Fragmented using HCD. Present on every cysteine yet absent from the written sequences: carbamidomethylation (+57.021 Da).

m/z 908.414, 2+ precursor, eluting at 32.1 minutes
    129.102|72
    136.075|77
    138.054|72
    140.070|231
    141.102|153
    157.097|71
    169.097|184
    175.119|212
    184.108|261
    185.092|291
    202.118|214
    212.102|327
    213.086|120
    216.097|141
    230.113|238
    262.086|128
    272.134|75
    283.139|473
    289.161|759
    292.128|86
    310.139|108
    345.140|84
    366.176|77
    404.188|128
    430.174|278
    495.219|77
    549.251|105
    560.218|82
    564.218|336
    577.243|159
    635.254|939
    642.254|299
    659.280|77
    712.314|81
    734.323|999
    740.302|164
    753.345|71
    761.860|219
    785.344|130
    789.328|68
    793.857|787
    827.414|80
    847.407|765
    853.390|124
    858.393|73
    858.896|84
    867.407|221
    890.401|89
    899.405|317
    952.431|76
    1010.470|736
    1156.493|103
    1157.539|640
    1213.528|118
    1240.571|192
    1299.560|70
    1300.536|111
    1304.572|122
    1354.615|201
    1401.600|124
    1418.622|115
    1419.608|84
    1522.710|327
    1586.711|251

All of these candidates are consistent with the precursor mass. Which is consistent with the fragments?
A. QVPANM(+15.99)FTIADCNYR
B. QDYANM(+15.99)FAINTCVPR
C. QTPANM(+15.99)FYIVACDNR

Final answer: C, QTPANM(+15.99)FYIVACDNR. Count of matched b and y ions: 1 for A, 1 for B and 15 for C.

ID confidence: high
Ion assignments:
136.08 imm(Y)
141.10 PA-CO internal
169.10 PA internal
175.12 y1
202.12 a2
212.10 b2-H2O
213.09 b2-NH3
230.11 b2
262.09 NM(+15.99) internal
272.13 y2-NH3
283.14 PAN internal
289.16 y2
310.14 b3-NH3
404.19 y3
430.17 PANM(+15.99) internal
495.22 b5-NH3
564.22 y4
577.24 PANM(+15.99)F internal
635.25 y5
642.25 b6-NH3
659.28 b6
734.32 y6
740.30 PANM(+15.99)FY internal
761.86 y13-CH4SO++
785.34 y13-NH3++
789.33 b7-NH3
793.86 y13++
847.41 y7
899.41 parent-H2O++
1010.47 y8
1157.54 y9
1240.57 y10-CH4SO
1304.57 y10
1354.62 y11-CH4SO
1401.60 y11-NH3
1418.62 y11
1522.71 y13-CH4SO
1586.71 y13